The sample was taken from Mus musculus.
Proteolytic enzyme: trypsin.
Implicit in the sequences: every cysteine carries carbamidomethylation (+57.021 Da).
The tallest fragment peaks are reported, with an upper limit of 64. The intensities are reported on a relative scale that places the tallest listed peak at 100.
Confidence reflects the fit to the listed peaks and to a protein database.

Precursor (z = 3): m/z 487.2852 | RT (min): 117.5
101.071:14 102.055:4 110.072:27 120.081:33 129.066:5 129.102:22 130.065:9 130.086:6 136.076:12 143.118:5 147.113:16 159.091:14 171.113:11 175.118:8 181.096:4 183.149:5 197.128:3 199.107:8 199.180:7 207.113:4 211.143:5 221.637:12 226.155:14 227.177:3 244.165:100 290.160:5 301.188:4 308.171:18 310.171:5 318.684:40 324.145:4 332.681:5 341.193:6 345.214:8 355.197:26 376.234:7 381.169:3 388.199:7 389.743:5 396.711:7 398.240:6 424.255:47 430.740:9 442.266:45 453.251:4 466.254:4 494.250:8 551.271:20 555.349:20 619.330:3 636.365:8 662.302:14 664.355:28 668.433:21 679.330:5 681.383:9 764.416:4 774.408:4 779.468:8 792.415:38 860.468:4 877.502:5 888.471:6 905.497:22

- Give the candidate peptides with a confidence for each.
  * GLHWGLQLLPTPK: very strong

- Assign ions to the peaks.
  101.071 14 immonium Q
102.055 4 none
110.072 27 immonium H
120.081 33 none
129.066 5 none
129.102 22 y1-H2O
130.065 9 none
130.086 6 y1-NH3
136.076 12 none
143.118 5 a2
147.113 16 y1
159.091 14 immonium W
171.113 11 b2
175.118 8 none
181.096 4 PT-H2O internal
183.149 5 LP-CO internal
197.128 3 none
199.107 8 PT internal
199.180 7 LL-CO internal
207.113 4 none
211.143 5 LP internal
221.637 12 y4 2+
226.155 14 y2-H2O
227.177 3 LL internal
244.165 100 y2
290.160 5 b3-H2O
301.188 4 none
308.171 18 b3
310.171 5 none
318.684 40 none
324.145 4 HW internal
332.681 5 b6 2+
341.193 6 none
345.214 8 y3
355.197 26 none
376.234 7 none
381.169 3 HWG internal
388.199 7 b7-NH3 2+
389.743 5 y7-H2O 2+
396.711 7 b7 2+
398.240 6 none
424.255 47 y4-H2O
430.740 9 none
442.266 45 y4
453.251 4 b8 2+
466.254 4 a4
494.250 8 b4
551.271 20 b5
555.349 20 y5
619.330 3 none
636.365 8 y11-H2O 2+
662.302 14 none
664.355 28 b6
668.433 21 y6
679.330 5 none
681.383 9 none
764.416 4 a7
774.408 4 b7-H2O
779.468 8 y7-NH3
792.415 38 b7
860.468 4 none
877.502 5 a8
888.471 6 b8-NH3
905.497 22 b8

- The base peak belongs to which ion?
  At m/z 244.165 the ion is y2, which denotes the last 2 residues (PK), charge 1+.

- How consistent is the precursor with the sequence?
  The deviation from the calculated m/z of 487.2855 is -0.6 ppm.

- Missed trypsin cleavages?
  Count: 0.